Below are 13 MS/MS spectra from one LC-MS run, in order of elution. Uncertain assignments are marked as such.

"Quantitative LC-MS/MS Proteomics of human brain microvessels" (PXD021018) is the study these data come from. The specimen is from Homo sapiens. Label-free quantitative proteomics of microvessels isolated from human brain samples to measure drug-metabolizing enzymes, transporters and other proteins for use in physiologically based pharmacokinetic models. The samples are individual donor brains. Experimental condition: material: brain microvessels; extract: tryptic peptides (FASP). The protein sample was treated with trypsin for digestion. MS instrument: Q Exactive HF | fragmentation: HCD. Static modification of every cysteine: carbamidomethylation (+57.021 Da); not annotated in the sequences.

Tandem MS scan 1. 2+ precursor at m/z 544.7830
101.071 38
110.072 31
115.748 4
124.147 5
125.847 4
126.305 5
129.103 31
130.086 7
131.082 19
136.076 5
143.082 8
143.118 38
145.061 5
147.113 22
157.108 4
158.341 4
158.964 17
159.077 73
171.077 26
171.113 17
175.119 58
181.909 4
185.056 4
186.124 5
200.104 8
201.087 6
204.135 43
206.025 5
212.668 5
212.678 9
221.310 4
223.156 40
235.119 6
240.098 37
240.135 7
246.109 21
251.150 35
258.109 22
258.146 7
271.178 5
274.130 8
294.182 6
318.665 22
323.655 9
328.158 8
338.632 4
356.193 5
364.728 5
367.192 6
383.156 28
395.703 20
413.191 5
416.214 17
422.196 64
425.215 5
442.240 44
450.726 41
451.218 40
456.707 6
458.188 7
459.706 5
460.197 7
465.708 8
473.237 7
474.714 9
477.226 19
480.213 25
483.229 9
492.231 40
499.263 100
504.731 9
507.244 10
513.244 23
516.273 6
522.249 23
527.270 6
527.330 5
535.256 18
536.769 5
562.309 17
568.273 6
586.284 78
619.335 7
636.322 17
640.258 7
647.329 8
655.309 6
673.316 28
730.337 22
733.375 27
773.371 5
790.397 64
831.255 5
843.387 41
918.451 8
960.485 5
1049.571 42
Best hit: GLQGPHGPP(ox)GR
Est. probability: 0.70
Lower-ranked matches: anything else (0.30)
Neutral mass: 1087.551 Da
Peaks accounted for: Q immonium at 101.071 | H immonium at 110.072 | a2 at 143.118 | y1-H2O at 157.108 | b2 at 171.113 | y1 at 175.119 | a3 at 271.178 | y6 2+ at 318.665 | y3-NH3 at 328.158 | b4 at 356.193 | y7 2+ at 367.192 | y8 2+ at 395.703 | y4-NH3 at 425.215 | y4 at 442.240 | y9-NH3 2+ at 451.218 | y5 at 499.263 | y10 2+ at 516.273 | a7 at 619.335 | y6 at 636.322 | b7 at 647.329 | y7 at 733.375 | y8-NH3 at 773.371 | y8 at 790.397 | y9 at 918.451

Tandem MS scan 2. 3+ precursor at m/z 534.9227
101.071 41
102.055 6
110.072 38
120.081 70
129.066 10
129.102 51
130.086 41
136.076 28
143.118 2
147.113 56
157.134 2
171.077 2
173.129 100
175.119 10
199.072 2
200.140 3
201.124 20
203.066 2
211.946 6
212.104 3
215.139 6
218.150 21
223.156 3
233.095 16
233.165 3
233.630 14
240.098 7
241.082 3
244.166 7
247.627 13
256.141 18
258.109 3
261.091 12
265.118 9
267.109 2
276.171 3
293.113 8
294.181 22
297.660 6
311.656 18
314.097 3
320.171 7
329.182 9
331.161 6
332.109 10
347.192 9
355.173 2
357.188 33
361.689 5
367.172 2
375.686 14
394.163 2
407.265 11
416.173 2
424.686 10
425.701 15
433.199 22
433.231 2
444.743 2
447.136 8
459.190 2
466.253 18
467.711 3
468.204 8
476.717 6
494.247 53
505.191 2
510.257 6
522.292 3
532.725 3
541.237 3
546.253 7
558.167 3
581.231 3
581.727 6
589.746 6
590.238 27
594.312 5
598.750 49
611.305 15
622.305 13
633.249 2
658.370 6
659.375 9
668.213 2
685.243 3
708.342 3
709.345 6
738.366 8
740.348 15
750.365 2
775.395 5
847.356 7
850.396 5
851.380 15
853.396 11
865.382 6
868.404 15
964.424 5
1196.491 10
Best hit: RAEHQQDSEDLFK
Est. probability: 0.99
Error: +1.8 ppm
From protein: SUN domain-containing protein 2 (SUN2, Q9UH99)
Taxon: Homo sapiens
Neutral mass: 1601.746 Da
Peptide ends: one end was not made by the enzyme
Peaks accounted for: Q immonium at 101.071 | E immonium at 102.055 | H immonium at 110.072 | F immonium at 120.081 | y1-H2O at 129.102 | y1-NH3 at 130.086 | y1 at 147.113 | internal-DS at 203.066 | b4 2+ at 247.627 | internal-EH at 267.109 | y2-H2O at 276.171 | y2 at 294.181 | b5 2+ at 311.656 | internal-DSE-H2O at 314.097 | internal-DSE at 332.109 | b3 at 357.188 | b6-NH3 2+ at 367.172 | b6 2+ at 375.686 | y3 at 407.265 | b7-NH3 2+ at 424.686 | b7 2+ at 433.199 | internal-DSED at 447.136 | a4 at 466.253 | b8-H2O 2+ at 467.711 | b8-NH3 2+ at 468.204 | b8 2+ at 476.717 | b4 at 494.247 | y4 at 522.292 | b9-NH3 2+ at 532.725 | b9 2+ at 541.237 | y9-H2O 2+ at 546.253 | b10-H2O 2+ at 589.746 | b10-NH3 2+ at 590.238 | a5 at 594.312 | b10 2+ at 598.750 | b5 at 622.305 | y6 at 738.366 | b6 at 750.365 | y7 at 853.396 | y8-NH3 at 964.424 | b10 at 1196.491

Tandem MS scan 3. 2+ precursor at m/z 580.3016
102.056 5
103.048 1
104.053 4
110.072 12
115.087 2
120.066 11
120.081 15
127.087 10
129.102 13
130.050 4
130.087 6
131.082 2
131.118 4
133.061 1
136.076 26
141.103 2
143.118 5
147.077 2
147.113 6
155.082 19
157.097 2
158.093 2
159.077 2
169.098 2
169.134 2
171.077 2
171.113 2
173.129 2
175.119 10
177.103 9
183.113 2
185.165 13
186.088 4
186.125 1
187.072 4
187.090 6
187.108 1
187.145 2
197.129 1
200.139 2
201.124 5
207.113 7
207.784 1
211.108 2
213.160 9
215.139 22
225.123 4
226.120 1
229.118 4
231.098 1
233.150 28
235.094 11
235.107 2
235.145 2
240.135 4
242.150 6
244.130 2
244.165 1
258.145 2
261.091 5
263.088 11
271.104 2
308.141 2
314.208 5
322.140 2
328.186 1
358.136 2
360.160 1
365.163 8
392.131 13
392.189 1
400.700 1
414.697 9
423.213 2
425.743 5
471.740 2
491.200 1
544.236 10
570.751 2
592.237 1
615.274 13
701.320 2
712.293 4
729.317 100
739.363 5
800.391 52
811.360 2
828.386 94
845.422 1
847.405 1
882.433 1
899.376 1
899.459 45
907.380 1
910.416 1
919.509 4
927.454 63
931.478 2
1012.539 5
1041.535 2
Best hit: REEEANVVLT
Est. probability: 0.99
Error: +0.5 ppm
From protein: Agrin (AGRN, O00468)
Taxon: Homo sapiens
Neutral mass: 1158.589 Da
Peptide ends: one end was not made by the enzyme
Peaks accounted for: y1-H2O at 102.056 | y1 at 120.066 | internal-AN-CO at 158.093 | internal-VL-CO at 185.165 | internal-AN at 186.088 | internal-VL at 213.160 | y2-H2O at 215.139 | y2 at 233.150 | b5 2+ at 308.141 | y3-H2O at 314.208 | b6 2+ at 365.163 | b7 2+ at 414.697 | b4 at 544.236 | b5 at 615.274 | a6 at 701.320 | b6-NH3 at 712.293 | b6 at 729.317 | a7 at 800.391 | b7-NH3 at 811.360 | b7 at 828.386 | a8 at 899.459 | b8 at 927.454

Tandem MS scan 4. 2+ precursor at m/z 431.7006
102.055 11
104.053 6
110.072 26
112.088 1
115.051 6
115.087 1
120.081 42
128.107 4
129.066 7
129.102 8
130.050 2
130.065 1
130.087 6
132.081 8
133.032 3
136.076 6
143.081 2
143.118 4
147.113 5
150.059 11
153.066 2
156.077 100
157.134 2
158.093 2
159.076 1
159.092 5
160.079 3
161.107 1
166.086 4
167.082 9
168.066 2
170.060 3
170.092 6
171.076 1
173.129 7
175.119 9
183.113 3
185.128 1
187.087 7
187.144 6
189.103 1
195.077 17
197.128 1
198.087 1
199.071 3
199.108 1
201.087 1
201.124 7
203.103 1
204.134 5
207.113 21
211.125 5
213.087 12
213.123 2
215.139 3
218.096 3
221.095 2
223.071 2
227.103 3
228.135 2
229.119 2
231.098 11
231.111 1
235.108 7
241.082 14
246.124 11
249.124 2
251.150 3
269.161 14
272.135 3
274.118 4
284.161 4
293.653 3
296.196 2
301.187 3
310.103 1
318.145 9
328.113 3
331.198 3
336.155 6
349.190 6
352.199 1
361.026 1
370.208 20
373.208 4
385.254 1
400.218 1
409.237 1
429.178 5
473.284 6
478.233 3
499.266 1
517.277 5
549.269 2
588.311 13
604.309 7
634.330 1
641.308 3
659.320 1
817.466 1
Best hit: EESFTIH
Est. probability: 0.99
Error: -0.2 ppm
Neutral mass: 861.387 Da
Peptide ends: one end was not made by the enzyme
Peaks accounted for: a1 at 102.055 | H immonium at 110.072 | F immonium at 120.081 | y1 at 156.077 | internal-TI-CO at 187.144 | internal-TI-H2O at 197.128 | internal-SF-CO at 207.113 | internal-TI at 215.139 | a2 at 231.098 | internal-FT-H2O at 231.111 | internal-SF at 235.108 | b2-H2O at 241.082 | internal-FT at 249.124 | y2-H2O at 251.150 | y2 at 269.161 | y5-H2O 2+ at 293.653 | internal-SFT-H2O at 318.145 | b3-H2O at 328.113 | internal-SFT at 336.155 | y3-H2O at 352.199 | y3 at 370.208 | y4-H2O at 499.266 | y4 at 517.277 | y5 at 604.309

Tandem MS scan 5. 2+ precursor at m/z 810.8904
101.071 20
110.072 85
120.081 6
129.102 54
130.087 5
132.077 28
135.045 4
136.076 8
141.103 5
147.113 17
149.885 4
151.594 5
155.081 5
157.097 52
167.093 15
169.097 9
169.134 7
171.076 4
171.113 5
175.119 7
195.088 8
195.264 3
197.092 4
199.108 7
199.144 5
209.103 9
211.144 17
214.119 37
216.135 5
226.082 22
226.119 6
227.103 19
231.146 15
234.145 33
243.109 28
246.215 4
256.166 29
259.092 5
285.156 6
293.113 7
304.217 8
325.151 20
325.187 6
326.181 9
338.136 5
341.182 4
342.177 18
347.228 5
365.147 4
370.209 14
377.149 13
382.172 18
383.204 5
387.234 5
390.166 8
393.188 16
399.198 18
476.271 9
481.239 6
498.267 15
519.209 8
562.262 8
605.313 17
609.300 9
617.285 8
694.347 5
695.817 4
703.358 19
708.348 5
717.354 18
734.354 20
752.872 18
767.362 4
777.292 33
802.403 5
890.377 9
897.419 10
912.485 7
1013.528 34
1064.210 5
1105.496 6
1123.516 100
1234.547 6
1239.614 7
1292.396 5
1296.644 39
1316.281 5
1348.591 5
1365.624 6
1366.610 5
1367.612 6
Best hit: GVVNQPEYEEEISK
Est. probability: 0.99
Error: -1.0 ppm
From protein: 2-oxoglutarate dehydrogenase complex component E1 (OGDH, Q02218)
Taxon: Homo sapiens
Neutral mass: 1619.766 Da
Peptide ends: one end was not made by the enzyme
Peaks accounted for: Q immonium at 101.071 | a2 at 129.102 | y1-NH3 at 130.087 | Y immonium at 136.076 | y1 at 147.113 | b2 at 157.097 | y2-H2O at 216.135 | y2 at 234.145 | b3 at 256.166 | internal-VNQ at 342.177 | y3 at 347.228 | b4 at 370.209 | internal-PEY at 390.166 | y4 at 476.271 | b5-NH3 at 481.239 | b5 at 498.267 | internal-PEYE at 519.209 | y9 2+ at 562.262 | y5 at 605.313 | y10-H2O 2+ at 617.285 | y6 at 734.354 | internal-PEYEEE at 777.292 | y7 at 897.419 | y9-H2O at 1105.496 | y9 at 1123.516 | y10-NH3 at 1234.547 | y11-NH3 at 1348.591 | y11 at 1365.624

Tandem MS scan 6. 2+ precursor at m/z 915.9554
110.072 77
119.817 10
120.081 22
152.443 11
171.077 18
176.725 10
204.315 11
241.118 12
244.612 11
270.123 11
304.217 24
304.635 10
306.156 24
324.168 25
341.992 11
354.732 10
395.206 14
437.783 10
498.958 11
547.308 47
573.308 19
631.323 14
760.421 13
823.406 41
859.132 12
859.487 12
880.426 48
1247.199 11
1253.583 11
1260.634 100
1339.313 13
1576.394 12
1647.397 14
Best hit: SVHAEDWFVVNPTTTK
Est. probability: 0.90
Error: +0.8 ppm
From protein: Zinc finger protein 512 (ZNF512, Q96ME7)
Taxon: Homo sapiens
Neutral mass: 1829.896 Da
Peptide ends: one end was not made by the enzyme
Peaks accounted for: H immonium at 110.072 | F immonium at 120.081 | b3-H2O at 306.156 | b3 at 324.168 | b4 at 395.206 | y5 at 547.308 | y7 at 760.421 | y8 at 859.487

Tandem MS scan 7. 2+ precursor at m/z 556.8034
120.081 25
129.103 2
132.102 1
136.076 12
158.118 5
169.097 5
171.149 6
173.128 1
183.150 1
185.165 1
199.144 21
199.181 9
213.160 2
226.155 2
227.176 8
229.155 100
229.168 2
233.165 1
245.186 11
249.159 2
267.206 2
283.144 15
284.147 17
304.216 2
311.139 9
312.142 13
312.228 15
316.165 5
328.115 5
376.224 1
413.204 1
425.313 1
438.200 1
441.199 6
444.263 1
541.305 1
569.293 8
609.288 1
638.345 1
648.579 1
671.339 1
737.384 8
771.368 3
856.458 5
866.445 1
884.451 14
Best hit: KPDDLPAFPL
Est. probability: 0.99
Error: +0.8 ppm
From protein: Choline transporter-like protein 2 (SLC44A2, Q8IWA5)
Taxon: Homo sapiens
Neutral mass: 1111.592 Da
Peptide ends: one end was not made by the enzyme
Peaks accounted for: F immonium at 120.081 | y1 at 132.102 | internal-PA at 169.097 | b2 at 226.155 | y2 at 229.155 | internal-PAF at 316.165 | internal-PDD at 328.115 | y3 at 376.224 | b4-H2O at 438.200 | internal-PDDL at 441.199 | b5 at 569.293 | internal-PDDLPA at 609.288 | b7 at 737.384 | a8 at 856.458 | b8-H2O at 866.445 | b8 at 884.451

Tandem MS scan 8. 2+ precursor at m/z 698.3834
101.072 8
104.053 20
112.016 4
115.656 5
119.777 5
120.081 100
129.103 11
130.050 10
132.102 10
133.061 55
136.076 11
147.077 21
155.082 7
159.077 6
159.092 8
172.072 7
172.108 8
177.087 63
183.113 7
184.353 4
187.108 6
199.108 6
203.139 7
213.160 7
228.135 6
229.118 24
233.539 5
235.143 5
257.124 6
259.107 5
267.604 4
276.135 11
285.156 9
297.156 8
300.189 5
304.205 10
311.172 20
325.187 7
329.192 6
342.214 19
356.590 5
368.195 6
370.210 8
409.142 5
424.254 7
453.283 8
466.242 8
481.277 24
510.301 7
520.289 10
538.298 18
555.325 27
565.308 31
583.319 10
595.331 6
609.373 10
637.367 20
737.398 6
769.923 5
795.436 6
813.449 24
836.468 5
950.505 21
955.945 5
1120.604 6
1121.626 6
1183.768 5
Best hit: AGAGLGGVPGVGGLGVSA
Est. probability: 0.90
Error: +0.3 ppm
From protein: Elastin (ELN, P15502)
Taxon: Homo sapiens
Neutral mass: 1394.752 Da
Peptide ends: one end was not made by the enzyme
Peaks accounted for: a2 at 101.072 | y2-H2O at 159.077 | a3 at 172.108 | y2 at 177.087 | internal-GLG at 228.135 | b4 at 257.124 | internal-GLGG at 285.156 | internal-GGVP at 311.172 | a5 at 342.214 | internal-PGVGG at 368.195 | b5 at 370.210 | b7-H2O at 466.242 | internal-PGVGGL at 481.277 | a8 at 555.325 | b8-H2O at 565.308 | b8 at 583.319 | b10 at 737.398 | y10-H2O at 795.436 | y10 at 813.449 | b11 at 836.468 | b13 at 950.505 | b15 at 1120.604 | y14-H2O at 1121.626

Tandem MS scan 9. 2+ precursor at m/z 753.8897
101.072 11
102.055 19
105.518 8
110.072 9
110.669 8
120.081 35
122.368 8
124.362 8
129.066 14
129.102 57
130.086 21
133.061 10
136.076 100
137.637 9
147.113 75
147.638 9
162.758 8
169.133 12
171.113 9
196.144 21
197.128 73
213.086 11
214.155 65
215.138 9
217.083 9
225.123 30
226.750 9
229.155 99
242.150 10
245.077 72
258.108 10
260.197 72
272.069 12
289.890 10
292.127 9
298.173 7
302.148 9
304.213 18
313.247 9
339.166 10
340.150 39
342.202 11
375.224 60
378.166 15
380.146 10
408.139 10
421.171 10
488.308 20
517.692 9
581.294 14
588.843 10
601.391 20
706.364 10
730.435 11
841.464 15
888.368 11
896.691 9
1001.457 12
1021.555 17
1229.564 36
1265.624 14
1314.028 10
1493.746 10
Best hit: QLDEYQELLDIK
Est. probability: 0.99
Error: +2.3 ppm
From protein: Prelamin-A/C (LMNA, P02545)
Taxon: Homo sapiens
Neutral mass: 1505.765 Da
Peptide ends: one end was not made by the enzyme
Peaks accounted for: a1 at 101.072 | E immonium at 102.055 | y1-H2O at 129.102 | y1-NH3 at 130.086 | Y immonium at 136.076 | y1 at 147.113 | a2 at 214.155 | internal-DE-CO at 217.083 | b2-NH3 at 225.123 | b2 at 242.150 | internal-DE at 245.077 | internal-QE at 258.108 | y2 at 260.197 | internal-YQ at 292.127 | b3-H2O at 339.166 | b3-NH3 at 340.150 | internal-LLD at 342.202 | y3 at 375.224 | internal-DEY at 408.139 | internal-EYQ at 421.171 | y4 at 488.308 | y5 at 601.391 | y6 at 730.435 | y7-NH3 at 841.464 | b7-H2O at 888.368 | b8-H2O at 1001.457 | y8 at 1021.555 | b10-H2O at 1229.564 | y10 at 1265.624

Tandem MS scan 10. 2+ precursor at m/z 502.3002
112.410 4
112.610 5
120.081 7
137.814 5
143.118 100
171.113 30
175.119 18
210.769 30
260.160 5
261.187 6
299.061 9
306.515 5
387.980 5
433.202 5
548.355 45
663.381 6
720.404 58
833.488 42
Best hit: GILGDFIIR
Est. probability: 0.99
Error: -0.4 ppm
From protein: Inter-alpha-trypsin inhibitor heavy chain H5 (ITIH5, Q86UX2)
Taxon: Homo sapiens
Neutral mass: 1002.586 Da
Peptide ends: one end was not made by the enzyme
Peaks accounted for: F immonium at 120.081 | a2 at 143.118 | b2 at 171.113 | y1 at 175.119 | y4 at 548.355 | y5 at 663.381 | y6 at 720.404 | y7 at 833.488

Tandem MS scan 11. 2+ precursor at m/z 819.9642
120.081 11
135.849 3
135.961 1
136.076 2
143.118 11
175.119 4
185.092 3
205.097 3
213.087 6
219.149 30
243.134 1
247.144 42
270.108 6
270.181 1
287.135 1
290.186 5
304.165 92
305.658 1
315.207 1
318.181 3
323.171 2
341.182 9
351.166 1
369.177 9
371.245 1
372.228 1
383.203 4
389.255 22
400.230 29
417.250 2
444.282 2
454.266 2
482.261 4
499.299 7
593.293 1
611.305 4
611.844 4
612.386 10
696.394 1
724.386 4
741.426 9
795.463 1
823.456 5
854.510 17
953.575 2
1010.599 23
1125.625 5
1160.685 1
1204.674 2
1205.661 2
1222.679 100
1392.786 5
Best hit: VFGIPDGVLELVPQR
Est. probability: 0.99
Error: -0.1 ppm
From protein: Basement membrane-specific heparan sulfate proteoglycan core protein (HSPG2, P98160)
Taxon: Homo sapiens
Neutral mass: 1637.914 Da
Peptide ends: one end was not made by the enzyme
Peaks accounted for: F immonium at 120.081 | y1 at 175.119 | internal-PD-CO at 185.092 | internal-FG at 205.097 | internal-PD at 213.087 | a2 at 219.149 | internal-LE at 243.134 | b2 at 247.144 | internal-PDG at 270.108 | internal-GVL at 270.181 | b3 at 304.165 | internal-FGI at 318.181 | internal-PDGV at 369.177 | y3-NH3 at 383.203 | a4 at 389.255 | y3 at 400.230 | b4 at 417.250 | internal-PDGVL at 482.261 | y4 at 499.299 | internal-PDGVLE at 611.305 | y11 2+ at 611.844 | y5 at 612.386 | y6 at 741.426 | y7 at 854.510 | y8 at 953.575 | y9 at 1010.599 | y10 at 1125.625 | y11-H2O at 1204.674 | y11-NH3 at 1205.661 | y11 at 1222.679 | y13 at 1392.786

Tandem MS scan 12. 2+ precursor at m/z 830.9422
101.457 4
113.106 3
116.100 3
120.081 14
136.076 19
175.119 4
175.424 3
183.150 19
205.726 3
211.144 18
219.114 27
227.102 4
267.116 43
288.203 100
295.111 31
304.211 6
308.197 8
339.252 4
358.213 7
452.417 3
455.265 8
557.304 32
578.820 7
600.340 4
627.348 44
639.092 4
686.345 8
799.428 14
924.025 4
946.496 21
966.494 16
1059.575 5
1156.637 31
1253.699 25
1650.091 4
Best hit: YMLPPLFLEPGDLR
Est. probability: 0.99
Error: +0.2 ppm
From protein: Cytochrome c oxidase subunit 2 (MT-CO2, P00403)
Taxon: Homo sapiens
Neutral mass: 1659.870 Da
Peptide ends: one end was not made by the enzyme
Peaks accounted for: F immonium at 120.081 | Y immonium at 136.076 | y1 at 175.119 | internal-LP-CO at 183.150 | internal-LP at 211.144 | internal-EP at 227.102 | a2 at 267.116 | y2 at 288.203 | b2 at 295.111 | internal-LPP at 308.197 | internal-PLF at 358.213 | internal-PPLF at 455.265 | y5 at 557.304 | y10 2+ at 578.820 | internal-PLFLE at 600.340 | y11 2+ at 627.348 | y6 at 686.345 | y7 at 799.428 | y8 at 946.496 | y9 at 1059.575 | y10 at 1156.637 | y11 at 1253.699

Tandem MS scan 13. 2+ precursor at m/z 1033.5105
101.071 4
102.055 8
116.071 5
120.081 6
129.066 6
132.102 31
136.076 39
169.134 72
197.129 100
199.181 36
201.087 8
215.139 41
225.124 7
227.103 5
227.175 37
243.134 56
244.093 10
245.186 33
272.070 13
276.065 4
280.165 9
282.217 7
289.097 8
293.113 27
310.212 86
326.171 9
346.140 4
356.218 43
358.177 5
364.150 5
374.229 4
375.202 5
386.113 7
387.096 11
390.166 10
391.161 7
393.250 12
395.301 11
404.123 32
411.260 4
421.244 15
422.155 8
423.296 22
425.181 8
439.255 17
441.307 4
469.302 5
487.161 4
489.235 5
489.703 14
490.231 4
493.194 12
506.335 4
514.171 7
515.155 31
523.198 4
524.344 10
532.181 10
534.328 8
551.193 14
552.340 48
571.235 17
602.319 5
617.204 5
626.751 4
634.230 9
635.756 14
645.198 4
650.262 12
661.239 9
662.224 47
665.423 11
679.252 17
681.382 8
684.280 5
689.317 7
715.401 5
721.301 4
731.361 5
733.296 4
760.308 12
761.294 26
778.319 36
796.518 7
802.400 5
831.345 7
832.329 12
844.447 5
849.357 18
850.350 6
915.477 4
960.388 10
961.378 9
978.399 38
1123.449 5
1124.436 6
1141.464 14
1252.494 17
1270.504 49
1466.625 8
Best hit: QCDQFVAEYEPVLIEIL
Est. probability: 0.99
Error: -0.7 ppm
From protein: Prosaposin (PSAP, P07602)
Taxon: Homo sapiens
Neutral mass: 2065.006 Da
Peptide ends: one end was not made by the enzyme
Peaks accounted for: a1 at 101.071 | E immonium at 102.055 | F immonium at 120.081 | y1 at 132.102 | Y immonium at 136.076 | internal-PV-CO at 169.134 | internal-PV at 197.129 | internal-AE at 201.087 | internal-IE-CO at 215.139 | internal-IE-H2O at 225.124 | internal-EP at 227.103 | y2-H2O at 227.175 | internal-IE at 243.134 | internal-DQ at 244.093 | y2 at 245.186 | b2-NH3 at 272.070 | internal-CD at 276.065 | b2 at 289.097 | internal-EY at 293.113 | internal-PVL at 310.212 | internal-EPV at 326.171 | internal-AEY-H2O at 346.140 | y3-H2O at 356.218 | internal-AEY at 364.150 | y3 at 374.229 | internal-QFV at 375.202 | b3-H2O at 386.113 | b3-NH3 at 387.096 | internal-YEP at 390.166 | internal-DQF at 391.161 | b3 at 404.123 | internal-EYE at 422.155 | internal-PVLI at 423.296 | internal-EPVL at 439.255 | y4-H2O at 469.302 | internal-YEPV at 489.235 | internal-DQFV at 490.231 | internal-AEYE at 493.194 | b4-H2O at 514.171 | b4-NH3 at 515.155 | b4 at 532.181 | internal-CDQF at 551.193 | internal-PVLIE at 552.340 | b5-H2O at 661.239 | b5-NH3 at 662.224 | internal-PVLIEI at 665.423 | b5 at 679.252 | b6-H2O at 760.308 | b6-NH3 at 761.294 | b6 at 778.319 | y7 at 796.518 | b7-H2O at 831.345 | b7-NH3 at 832.329 | b7 at 849.357 | b8-H2O at 960.388 | b8-NH3 at 961.378 | b8 at 978.399 | b9-H2O at 1123.449 | b9-NH3 at 1124.436 | b9 at 1141.464 | b10-H2O at 1252.494 | b10 at 1270.504 | b12 at 1466.625